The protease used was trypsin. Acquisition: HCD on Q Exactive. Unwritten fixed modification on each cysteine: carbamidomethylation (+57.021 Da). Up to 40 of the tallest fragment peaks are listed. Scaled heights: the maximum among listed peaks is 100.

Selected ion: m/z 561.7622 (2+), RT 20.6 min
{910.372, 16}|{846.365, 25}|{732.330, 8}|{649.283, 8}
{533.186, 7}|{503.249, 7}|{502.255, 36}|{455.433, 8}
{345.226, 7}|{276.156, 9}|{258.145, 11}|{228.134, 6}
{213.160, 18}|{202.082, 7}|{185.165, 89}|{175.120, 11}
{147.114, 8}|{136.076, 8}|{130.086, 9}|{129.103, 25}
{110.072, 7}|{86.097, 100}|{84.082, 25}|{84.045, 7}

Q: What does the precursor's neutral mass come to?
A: By the relation M = (m/z − 1.00728) × 2, M is 1121.510 Da.

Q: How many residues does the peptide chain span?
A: Residues: 9.

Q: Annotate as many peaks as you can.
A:
84.045: imm. E-18
84.082: imm. K-17
86.097: imm. L/I
129.103: y1-18
130.086: y1-17
147.114: y1
185.165: a2
213.160: b2
228.134: internal-LN
258.145: y2-18
276.156: y2
502.255: y4
649.283: y5
732.330: y6-64
846.365: y7-64
910.372: y7

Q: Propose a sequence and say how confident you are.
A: VLNM[+15.9949]M[+15.9949]PEEK (confidence 0.99)

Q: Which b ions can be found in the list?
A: b2.

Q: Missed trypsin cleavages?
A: The peptide contains none.

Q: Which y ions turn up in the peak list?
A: y1, y2, y4, y5 and y7.